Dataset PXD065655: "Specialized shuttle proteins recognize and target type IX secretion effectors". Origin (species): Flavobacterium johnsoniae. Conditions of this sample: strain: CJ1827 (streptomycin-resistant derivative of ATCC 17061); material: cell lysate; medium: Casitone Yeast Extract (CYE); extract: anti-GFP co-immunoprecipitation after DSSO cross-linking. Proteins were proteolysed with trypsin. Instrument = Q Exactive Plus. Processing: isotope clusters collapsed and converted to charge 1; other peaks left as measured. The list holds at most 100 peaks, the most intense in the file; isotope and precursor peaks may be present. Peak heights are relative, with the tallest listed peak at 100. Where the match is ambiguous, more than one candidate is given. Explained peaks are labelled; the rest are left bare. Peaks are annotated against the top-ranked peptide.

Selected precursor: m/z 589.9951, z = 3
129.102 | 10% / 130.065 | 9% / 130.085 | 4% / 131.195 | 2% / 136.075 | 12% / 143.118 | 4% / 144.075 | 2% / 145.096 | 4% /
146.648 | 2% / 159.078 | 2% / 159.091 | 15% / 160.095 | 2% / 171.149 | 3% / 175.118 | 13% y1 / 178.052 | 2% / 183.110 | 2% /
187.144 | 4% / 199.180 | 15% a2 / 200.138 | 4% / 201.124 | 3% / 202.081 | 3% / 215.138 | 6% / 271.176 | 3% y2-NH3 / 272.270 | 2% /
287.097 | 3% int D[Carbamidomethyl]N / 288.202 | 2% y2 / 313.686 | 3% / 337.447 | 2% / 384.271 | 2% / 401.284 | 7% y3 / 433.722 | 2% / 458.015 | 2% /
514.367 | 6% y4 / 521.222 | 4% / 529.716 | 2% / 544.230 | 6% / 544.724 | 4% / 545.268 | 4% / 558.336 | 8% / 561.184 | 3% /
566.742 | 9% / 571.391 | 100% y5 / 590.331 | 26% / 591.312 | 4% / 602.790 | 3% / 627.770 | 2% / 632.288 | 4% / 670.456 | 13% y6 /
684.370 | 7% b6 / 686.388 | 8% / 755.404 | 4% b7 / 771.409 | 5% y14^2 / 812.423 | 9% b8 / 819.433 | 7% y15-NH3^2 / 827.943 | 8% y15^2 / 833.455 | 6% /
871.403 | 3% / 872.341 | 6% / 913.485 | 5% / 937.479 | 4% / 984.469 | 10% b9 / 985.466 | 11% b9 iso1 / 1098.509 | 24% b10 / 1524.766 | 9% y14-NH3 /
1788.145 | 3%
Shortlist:
- ILDRGEAGD[Carbamidomethyl]NVGLLLR (confidence 0.90)
PTMs: carbamidomethylation on D9; Monoisotopic mass: 1766.9639 Da; Error: -0.2 ppm; Explained intensity: 53%; Backbone bonds with an ion: 12 of 15; Organism: Flavobacterium johnsoniae; Neutral mass: 1766.963 Da; Stretches of unproven order: D3-E6